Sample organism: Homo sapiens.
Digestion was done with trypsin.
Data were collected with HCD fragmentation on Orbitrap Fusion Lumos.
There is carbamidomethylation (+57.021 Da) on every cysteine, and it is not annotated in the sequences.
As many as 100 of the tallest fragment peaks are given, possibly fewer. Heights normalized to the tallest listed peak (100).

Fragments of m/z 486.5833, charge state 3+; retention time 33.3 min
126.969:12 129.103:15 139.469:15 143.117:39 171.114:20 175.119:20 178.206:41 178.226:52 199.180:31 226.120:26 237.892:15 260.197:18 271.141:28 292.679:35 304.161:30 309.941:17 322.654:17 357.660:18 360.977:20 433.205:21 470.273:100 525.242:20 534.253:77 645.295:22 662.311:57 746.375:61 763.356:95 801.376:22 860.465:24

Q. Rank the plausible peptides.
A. LK(gg)NPQTQTEER
Confidence in the match: 99%

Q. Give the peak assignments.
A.
- y1, 175.119
- y2, 304.161
- y3, 433.205
- y4, 534.253
- y5, 662.311
- y6, 763.356
- b3, 470.273
- y5-H2O++, 322.654
- internal PQ, 226.120

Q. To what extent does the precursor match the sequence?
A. The theoretical m/z is 486.5829, which gives an error of +0.7 ppm.